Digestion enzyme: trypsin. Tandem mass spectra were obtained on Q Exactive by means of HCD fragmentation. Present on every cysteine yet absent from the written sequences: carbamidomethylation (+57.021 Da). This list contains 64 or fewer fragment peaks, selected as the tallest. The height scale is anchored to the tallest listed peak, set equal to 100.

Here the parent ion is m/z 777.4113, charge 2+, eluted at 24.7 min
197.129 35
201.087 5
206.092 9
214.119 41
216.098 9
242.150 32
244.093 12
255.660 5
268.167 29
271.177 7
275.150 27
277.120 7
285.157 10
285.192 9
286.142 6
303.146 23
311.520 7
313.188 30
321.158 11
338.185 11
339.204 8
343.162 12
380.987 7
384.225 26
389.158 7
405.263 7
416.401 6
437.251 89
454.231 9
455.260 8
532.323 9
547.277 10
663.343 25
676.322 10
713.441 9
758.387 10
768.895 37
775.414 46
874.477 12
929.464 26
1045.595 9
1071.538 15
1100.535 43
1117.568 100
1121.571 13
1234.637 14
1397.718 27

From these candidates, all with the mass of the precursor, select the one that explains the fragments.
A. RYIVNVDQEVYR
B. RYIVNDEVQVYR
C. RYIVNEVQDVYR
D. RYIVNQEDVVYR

Answer: C (RYIVNEVQDVYR). In terms of matched b and y ions, the counts are 7 for A, 7 for B, 9 for C and 7 for D.

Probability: 0.99
Fragment annotation:
214.119,internal VN
216.098,internal NE-CO
244.093,internal NE
303.146,b2-NH3
321.158,y2-NH3
338.185,y2
343.162,internal VNE
405.263,a3
437.251,y3
532.323,b4
758.387,b6-NH3
768.895,precursor-NH3++
775.414,b6
874.477,b7
1100.535,b9-NH3
1117.568,b9
1121.571,y9
1234.637,y10
1397.718,y11